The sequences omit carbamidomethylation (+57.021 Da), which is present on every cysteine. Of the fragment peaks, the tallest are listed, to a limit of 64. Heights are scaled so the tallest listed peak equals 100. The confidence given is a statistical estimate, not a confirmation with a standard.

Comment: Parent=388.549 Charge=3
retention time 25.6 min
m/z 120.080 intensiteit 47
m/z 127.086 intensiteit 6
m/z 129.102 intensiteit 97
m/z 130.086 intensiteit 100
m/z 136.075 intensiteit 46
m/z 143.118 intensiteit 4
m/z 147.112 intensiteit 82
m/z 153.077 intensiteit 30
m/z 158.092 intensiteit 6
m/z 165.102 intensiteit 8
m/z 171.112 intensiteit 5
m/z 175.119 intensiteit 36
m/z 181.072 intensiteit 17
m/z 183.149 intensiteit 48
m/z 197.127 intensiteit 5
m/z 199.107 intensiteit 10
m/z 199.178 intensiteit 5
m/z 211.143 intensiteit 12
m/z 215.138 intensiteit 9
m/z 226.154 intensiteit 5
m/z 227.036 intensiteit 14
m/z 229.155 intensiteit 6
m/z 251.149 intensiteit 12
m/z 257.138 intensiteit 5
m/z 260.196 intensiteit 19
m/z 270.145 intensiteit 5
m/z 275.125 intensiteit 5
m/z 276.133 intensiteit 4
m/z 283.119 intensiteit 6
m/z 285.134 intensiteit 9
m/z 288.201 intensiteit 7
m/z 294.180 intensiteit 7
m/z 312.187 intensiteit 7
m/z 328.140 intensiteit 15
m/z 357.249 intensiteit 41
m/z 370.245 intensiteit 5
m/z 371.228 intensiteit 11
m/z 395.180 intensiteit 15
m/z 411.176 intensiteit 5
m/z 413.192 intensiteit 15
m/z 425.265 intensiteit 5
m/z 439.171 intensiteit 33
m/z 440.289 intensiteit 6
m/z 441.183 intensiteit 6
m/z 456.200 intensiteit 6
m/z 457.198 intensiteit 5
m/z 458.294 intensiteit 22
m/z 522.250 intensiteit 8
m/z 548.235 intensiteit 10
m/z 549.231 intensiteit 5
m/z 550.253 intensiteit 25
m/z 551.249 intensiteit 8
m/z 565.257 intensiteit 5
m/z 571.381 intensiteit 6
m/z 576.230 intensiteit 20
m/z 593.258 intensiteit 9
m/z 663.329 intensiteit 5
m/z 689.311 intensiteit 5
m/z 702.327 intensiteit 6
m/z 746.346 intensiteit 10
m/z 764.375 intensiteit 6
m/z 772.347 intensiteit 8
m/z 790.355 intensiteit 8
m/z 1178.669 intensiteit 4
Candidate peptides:
1) [Carbamyl]-HFQHLTPIK (75%)
2) something else (25%)
Measured neutral mass: 1162.625 Da
Annotated peaks: 120.080 = Imm-F; 129.102 = y1-H2O; 130.086 = y1-NH3; 147.112 = y1; 153.077 = a1; 171.112 = int(TP-CO); 181.072 = b1; 183.149 = int(PI-CO); 197.127 = int(LT-H2O); 199.107 = int(TP); 211.143 = int(PI); 215.138 = int(LT); 251.149 = int(HL); 260.196 = y2; 276.133 = int(FQ); 328.140 = b2; 357.249 = y3; 413.192 = int(FQH); 439.171 = b3-NH3; 440.289 = y4-H2O; 456.200 = b3; 458.294 = y4; 571.381 = y5; 576.230 = b4-NH3; 593.258 = b4; 689.311 = b5-NH3; 790.355 = b6-NH3

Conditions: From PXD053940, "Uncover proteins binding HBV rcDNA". Sample source (organism): Homo sapiens. Sample details: strain: HepG2-NTCP-K7; material: cell extract; time: 5 min; extract: streptavidin bead pull-down, urea elution. Cleavage enzyme: trypsin. Setup: Orbitrap Exploris 480, HCD.